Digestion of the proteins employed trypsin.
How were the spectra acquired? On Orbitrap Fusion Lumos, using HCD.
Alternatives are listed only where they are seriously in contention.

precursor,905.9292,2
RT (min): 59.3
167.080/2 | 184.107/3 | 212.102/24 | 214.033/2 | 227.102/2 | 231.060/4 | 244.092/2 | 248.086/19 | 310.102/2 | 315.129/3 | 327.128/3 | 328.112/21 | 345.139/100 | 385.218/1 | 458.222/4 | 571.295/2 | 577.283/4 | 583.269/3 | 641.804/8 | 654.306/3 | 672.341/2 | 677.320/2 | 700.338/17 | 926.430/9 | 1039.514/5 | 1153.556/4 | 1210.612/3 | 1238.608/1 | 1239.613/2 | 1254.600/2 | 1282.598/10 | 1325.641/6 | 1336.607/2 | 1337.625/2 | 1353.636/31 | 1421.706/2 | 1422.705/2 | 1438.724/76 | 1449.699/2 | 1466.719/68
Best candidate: LDRWEPELNEAIPND 99%
Mods: none | Neutral mass: 1809.844 Da | Termini: one end was not made by the enzyme | Stretches of unproven order: L1-R3, P6-E7, N14-D15
Annotation: 184.107 [internal PN-CO]; 212.102 [internal PN]; 227.102 [internal EP]; 231.060 [y2-NH3]; 244.092 [internal NE]; 248.086 [y2]; 315.129 [internal NEA]; 327.128 [y3-H2O]; 328.112 [y3-NH3]; 345.139 [y3]; 385.218 [b3]; 458.222 [y4]; 571.295 [b4]; 577.283 [b9^2+]; 583.269 [internal PELNE]; 641.804 [b10^2+]; 654.306 [internal PELNEA]; 672.341 [a5]; 677.320 [b11^2+]; 700.338 [b5]; 926.430 [b7]; 1039.514 [b8]; 1153.556 [b9]; 1254.600 [a10]; 1282.598 [b10]; 1325.641 [a11]; 1336.607 [b11-NH3]; 1353.636 [b11]; 1438.724 [a12]; 1449.699 [b12-NH3]; 1466.719 [b12]